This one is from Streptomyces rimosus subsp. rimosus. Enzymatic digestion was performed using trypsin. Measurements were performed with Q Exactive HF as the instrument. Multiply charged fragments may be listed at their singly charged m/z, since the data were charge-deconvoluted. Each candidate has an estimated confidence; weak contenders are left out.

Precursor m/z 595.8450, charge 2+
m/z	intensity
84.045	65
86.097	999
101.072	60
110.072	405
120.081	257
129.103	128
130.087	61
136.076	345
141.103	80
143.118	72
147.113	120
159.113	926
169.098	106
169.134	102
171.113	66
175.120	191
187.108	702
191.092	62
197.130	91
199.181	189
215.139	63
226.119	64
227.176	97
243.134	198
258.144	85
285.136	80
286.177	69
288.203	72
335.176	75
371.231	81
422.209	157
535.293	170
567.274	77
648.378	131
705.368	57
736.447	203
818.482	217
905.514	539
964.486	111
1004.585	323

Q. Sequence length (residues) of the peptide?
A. 12 amino acid residues.

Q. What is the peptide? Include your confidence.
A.
1. SVVSGLILSGMK, probability 99%

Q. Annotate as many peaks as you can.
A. 86.097: immonium L/I | 129.103: y1-H2O | 130.087: y1-NH3 | 143.118: int. GL-CO | 147.113: y1 | 159.113: a2 | 169.098: b2-H2O | 171.113: int. GL | 187.108: b2 | 199.181: int. LI-CO | 227.176: int. LI | 258.144: int. SGL | 286.177: b3 | 335.176: y3 | 371.231: int. SGLI | 422.209: y4 | 535.293: y5 | 648.378: y6 | 818.482: y8 | 905.514: y9 | 1004.585: y10

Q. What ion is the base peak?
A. The peak at m/z 86.097 is the ion immonium L/I, which here means the immonium ion of leucine or isoleucine.

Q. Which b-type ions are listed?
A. b2 and b3.

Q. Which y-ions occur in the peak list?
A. y1, y3, y4, y5, y6, y8, y9 and y10.

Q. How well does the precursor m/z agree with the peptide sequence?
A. The theoretical value, m/z 595.8443, yields a relative error of +1.2 ppm.